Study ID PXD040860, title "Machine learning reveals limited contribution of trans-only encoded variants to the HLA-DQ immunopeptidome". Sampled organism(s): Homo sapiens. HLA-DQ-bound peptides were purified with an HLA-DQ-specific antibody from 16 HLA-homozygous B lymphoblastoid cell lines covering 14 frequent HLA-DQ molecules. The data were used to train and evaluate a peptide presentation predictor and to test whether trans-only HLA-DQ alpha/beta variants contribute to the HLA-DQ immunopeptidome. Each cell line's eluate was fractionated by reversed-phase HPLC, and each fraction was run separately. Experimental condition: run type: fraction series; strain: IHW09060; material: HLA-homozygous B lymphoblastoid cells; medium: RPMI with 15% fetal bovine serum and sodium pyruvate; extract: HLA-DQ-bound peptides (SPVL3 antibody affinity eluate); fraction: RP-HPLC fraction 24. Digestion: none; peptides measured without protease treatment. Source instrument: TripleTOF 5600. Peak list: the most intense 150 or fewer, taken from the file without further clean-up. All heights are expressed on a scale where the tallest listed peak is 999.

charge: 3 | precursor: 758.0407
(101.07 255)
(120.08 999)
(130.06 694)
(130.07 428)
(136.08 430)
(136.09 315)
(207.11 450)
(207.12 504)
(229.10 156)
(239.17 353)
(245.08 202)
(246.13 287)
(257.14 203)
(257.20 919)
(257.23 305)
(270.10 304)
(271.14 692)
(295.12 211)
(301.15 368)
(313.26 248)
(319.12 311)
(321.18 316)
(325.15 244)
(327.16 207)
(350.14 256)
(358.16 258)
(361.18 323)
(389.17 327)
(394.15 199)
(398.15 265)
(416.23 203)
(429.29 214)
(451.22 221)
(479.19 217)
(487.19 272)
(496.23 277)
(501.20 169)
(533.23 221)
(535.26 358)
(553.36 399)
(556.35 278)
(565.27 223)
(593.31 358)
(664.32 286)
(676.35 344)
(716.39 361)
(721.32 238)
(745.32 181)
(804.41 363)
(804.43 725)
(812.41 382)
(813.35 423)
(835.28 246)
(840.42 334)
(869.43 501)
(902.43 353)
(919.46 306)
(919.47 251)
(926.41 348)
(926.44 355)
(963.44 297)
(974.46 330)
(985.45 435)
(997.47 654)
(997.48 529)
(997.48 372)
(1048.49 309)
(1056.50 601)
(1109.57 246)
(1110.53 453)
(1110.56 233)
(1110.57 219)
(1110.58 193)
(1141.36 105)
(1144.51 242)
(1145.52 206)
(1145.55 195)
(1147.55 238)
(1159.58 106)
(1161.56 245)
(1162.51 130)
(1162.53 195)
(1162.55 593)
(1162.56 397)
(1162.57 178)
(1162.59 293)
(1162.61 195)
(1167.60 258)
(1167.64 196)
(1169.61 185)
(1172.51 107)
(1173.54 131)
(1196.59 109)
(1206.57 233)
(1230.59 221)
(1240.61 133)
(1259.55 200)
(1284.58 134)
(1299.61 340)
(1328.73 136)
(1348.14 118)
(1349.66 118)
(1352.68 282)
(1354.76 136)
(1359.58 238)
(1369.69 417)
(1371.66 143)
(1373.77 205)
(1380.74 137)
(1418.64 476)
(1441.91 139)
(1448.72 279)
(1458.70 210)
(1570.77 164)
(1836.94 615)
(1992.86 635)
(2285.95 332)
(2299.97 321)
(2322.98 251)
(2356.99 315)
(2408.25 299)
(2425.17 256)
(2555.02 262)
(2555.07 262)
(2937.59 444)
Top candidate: AYDGKDYIALNEDLRSWTAA
Conf.: 80%
Alternative assignments: AYDGKDYLALNEDLRSWTAA, probability 20%
I/L variants: identical fragment masses.
Observed mass: 2271.100 Da
Explained peaks (top candidate):
207.11: a2
301.15: internal DGK
350.14: b3
398.15: b7-18(2+)
451.22: y8-18(2+)
535.26: b5
804.43: y7
813.35: b7
869.43: b15(2+)
902.43: y8-17
919.47: y8
926.44: b8
997.47: b9
997.48: b17-17(2+)
1048.49: y9
1056.50: b18(2+)
1110.56: b10
1144.51: y10-18
1145.52: y10-18 isotope
1145.55: y10-17
1162.55: y10
1206.57: b11-18